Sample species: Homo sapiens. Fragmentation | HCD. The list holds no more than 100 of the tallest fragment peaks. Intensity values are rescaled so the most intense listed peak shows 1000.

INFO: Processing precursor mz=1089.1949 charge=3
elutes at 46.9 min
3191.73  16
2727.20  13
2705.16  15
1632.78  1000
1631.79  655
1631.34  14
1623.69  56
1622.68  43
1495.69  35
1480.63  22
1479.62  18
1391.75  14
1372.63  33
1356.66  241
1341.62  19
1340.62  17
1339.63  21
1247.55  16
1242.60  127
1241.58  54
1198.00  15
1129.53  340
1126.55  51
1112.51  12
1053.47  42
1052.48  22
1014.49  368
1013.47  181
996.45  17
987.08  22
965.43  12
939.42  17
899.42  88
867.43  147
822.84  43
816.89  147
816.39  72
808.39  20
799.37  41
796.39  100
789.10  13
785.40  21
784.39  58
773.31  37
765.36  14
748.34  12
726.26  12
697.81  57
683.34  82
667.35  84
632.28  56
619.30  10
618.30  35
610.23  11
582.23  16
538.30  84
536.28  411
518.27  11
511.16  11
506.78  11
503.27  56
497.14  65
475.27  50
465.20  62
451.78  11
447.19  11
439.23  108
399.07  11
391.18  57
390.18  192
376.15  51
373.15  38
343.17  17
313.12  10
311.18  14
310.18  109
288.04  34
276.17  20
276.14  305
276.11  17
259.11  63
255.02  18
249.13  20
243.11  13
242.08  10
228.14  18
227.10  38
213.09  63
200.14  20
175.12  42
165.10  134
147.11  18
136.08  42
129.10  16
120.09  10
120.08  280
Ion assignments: 147.11: y1 +K; 310.18: y2 +Y; 536.28: y4 +PE; 683.34: y5 +F; 784.39: y6 +T; 899.42: y7 +D; 1013.47: y8 +N; 1126.55: y9 +L; 1241.58: y10 +D; 129.10: y1-H2O; 518.27: y4-H2O; 996.45: y8-NH3; 1356.66: b24-H2O 2+; 343.17: internal DLN; 120.08: immonium F; 136.08: immonium Y
Ranking:
#1 ADITDKFGQRAFVGKVC[Carbamidomethyl]MDLNDTFPEYK	90%
Formula: C145H221N37O45S2; Monoisotopic mass: 3264.5584 Da; Precursor mass error: +1.4 ppm; Intensity explained: 23%; Cleavages seen: 9 of 27; Organism: Homo sapiens; Neutral mass: 3264.563 Da